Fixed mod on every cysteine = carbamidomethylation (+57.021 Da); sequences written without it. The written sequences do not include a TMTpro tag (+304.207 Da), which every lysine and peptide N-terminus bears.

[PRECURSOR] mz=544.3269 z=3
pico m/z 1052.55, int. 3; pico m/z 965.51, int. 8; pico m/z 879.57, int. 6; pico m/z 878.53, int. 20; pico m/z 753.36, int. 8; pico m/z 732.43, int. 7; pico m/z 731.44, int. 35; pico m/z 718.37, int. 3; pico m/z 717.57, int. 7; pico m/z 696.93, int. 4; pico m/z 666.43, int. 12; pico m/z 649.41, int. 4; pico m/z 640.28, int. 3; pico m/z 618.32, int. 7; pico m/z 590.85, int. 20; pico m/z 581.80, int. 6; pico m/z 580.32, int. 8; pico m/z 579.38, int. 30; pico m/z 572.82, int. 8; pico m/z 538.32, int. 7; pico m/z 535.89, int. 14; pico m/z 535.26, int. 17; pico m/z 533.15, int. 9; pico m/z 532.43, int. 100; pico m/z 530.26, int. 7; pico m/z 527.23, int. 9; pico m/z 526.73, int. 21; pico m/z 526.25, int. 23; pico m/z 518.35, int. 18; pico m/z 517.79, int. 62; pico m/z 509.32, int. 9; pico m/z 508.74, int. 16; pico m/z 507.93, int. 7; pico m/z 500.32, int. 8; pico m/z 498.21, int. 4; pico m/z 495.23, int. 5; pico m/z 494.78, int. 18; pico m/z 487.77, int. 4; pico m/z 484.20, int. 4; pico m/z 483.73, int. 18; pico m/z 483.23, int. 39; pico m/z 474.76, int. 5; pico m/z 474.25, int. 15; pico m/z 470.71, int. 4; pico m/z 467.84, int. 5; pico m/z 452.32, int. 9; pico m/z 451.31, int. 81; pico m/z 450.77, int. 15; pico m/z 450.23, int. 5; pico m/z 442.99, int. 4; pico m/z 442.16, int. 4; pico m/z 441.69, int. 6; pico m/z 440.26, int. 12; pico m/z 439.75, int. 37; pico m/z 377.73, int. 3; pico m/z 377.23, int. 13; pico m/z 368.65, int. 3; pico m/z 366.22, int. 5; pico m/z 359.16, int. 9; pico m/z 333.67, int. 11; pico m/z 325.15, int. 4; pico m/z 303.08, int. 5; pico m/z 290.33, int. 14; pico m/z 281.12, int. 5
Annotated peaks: 290.33 y2^2, 333.67 y3^2, 366.22 b4^2, 377.23 y4^2, 439.75 b5^2, 450.77 y5^2, 451.31 y1, 452.32 y1 iso1, 474.25 b6-H2O^2, 483.23 b6^2, 517.79 b7-H2O^2, 526.73 b7^2, 579.38 y2, 580.32 y2 iso1, 581.80 b8-H2O^2, 590.85 b8^2, 618.32 b3, 649.41 y3-NH3, 666.43 y3, 731.44 b4, 732.43 b4 iso1, 753.36 y4, 878.53 b5, 879.57 b5 iso1, 965.51 b6, 1052.55 b7
What it could be: {"LAEIFSSQK": "99%"}
Chemical formula: C62[13C]14H125N13[15N]4O21
Monoisotopic mass: 1629.9587 Da
Mass error: +0.1 ppm
Explained intensity: 56%
Cleavages seen: 6 of 8
Protein match: Ribosome-binding ATPase YchF (ychF, A0A291QEH1)
Taxon: Streptomyces formicae
Precursor neutral mass: 1629.959 Da
Order not fixed by the main ion series: L1-E3

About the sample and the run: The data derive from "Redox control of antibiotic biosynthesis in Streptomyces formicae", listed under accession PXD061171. The material is from Streptomyces formicae. The sample: material: whole-cell biomass; medium: SFM agar; time: 5 days growth. Digested with trypsin. MS2 spectra: CID, acquired on Orbitrap Eclipse. Low-resolution MS/MS; allow 0.5 m/z on fragment masses.